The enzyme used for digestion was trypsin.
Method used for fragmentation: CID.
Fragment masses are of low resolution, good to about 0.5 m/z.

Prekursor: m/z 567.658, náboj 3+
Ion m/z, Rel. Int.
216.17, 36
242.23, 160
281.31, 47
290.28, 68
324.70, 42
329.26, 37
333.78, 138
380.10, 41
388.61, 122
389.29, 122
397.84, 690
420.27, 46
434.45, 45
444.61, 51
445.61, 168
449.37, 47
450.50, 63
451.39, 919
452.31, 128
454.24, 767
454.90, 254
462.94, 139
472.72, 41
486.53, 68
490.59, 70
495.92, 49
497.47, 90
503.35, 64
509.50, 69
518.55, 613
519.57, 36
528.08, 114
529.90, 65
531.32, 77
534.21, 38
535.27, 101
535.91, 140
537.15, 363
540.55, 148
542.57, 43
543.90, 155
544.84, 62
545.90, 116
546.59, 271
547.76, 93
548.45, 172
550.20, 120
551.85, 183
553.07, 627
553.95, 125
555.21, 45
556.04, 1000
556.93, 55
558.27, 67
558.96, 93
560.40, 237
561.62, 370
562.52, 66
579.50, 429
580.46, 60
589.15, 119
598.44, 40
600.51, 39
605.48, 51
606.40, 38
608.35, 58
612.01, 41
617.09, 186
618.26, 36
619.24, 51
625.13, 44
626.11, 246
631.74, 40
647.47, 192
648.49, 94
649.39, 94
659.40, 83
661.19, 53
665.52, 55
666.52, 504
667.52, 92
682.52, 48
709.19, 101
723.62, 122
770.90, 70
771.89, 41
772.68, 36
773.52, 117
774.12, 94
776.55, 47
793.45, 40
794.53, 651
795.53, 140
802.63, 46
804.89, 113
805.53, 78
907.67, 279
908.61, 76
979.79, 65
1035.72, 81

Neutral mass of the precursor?
The expression (m/z − 1.00728) × 3 evaluates to 1699.952 Da.

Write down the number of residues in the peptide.
Number of residues: 9.

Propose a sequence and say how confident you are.
[TMTpro]-ENVM[Oxidation]LQSQK[TMTpro] (99%)

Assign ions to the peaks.
451.39 → y_1
454.24 → y_5++ or b_5++
397.84 → y_4++ or b_4++
794.53 → y_4 or b_4
553.07 → b_7-H2O++
518.55 → b_6++
666.52 → y_3
579.50 → y_2
907.67 → y_5 or b_5
626.11 → b_8++
647.47 → b_3
617.09 → b_8-H2O++
548.45 → b_2
333.78 → y_3++
452.31 → y_1 M+1
528.08 → y_6++
667.52 → y_3 M+1
1035.72 → b_6
580.46 → y_2 M+1